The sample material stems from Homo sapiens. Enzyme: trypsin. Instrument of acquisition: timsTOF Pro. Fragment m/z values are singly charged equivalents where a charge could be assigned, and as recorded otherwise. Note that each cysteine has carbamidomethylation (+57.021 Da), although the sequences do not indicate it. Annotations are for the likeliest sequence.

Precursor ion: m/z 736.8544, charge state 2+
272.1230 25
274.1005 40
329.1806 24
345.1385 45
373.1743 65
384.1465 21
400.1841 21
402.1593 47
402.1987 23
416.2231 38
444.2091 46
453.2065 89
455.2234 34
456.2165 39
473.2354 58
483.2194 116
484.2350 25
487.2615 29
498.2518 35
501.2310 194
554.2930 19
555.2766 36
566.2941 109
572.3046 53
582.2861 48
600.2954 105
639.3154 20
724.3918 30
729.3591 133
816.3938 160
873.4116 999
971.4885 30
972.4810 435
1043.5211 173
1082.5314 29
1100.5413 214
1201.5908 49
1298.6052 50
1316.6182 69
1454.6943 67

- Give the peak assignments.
  873.41 (y7+), 972.48 (y8+), 1100.54 (y10+), 501.23 (b6+), 1043.52 (y9+), 816.39 (y6+), 729.36 (y5+), 483.22 (b6-H2O+), 566.29 (y4+), 600.30 (b7+), 453.21 (y3+), 1316.62 (y12+), 373.17 (b4+), 473.24 (a6+), 572.30 (a7+), 1298.61 (b13+), 1201.59 (y11+), 582.29 (b7-H2O+), 1082.53 (y10-H2O+), 272.12 (b3+), 329.18 (internal TGAV), 639.32 (b8-H2O+)

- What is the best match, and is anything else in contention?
  GVN(deam)TGAVGSYIYDR, 0.99

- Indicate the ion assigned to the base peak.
  The peak at m/z 873.4116 belongs to y7+, i.e. the last 7 residues (GSYIYDR), charge 1+.

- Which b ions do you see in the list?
  b3, b4, b6, b7 and b13.

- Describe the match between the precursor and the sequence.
  Calculation gives m/z 736.8544, hence an error of -0.1 ppm.

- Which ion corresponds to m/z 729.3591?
  The ion y5+ accounts for m/z 729.3591: the last 5 residues (YIYDR), charge 1+.